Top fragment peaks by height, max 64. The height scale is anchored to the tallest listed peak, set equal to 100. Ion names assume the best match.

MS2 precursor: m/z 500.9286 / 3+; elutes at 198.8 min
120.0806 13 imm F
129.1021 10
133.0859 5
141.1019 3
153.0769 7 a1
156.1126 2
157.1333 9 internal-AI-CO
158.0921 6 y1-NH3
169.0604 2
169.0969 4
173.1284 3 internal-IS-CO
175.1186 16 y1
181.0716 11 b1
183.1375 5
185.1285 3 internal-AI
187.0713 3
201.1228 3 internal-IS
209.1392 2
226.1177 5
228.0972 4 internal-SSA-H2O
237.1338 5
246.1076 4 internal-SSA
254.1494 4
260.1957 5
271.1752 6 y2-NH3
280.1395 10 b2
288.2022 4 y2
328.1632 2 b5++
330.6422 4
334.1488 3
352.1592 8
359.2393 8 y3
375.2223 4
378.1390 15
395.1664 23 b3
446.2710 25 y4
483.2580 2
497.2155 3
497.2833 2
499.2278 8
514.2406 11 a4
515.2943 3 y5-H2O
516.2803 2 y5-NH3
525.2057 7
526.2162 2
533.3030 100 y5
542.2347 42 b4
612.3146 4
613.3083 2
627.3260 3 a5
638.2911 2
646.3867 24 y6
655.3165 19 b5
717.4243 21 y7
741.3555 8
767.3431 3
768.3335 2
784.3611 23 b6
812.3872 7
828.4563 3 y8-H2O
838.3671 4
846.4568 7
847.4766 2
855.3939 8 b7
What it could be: {"(+43.01)-HVDFLEAISSALR": 0.99}
Molecular formula: C66H105N19O21; Precursor mass error: -6.2 ppm; Explained intensity: 73%; Protein: HEAT repeat-containing protein 3 (HEATR3, Q7Z4Q2); Stretches of unproven order: none

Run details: The biological material was derived from Homo sapiens. The sample: run type: fraction series; strain: HEK293; material: cells; dose: 250 µg peptide; fraction: 02. Digestion enzyme: trypsin. Fragmentation method: HCD.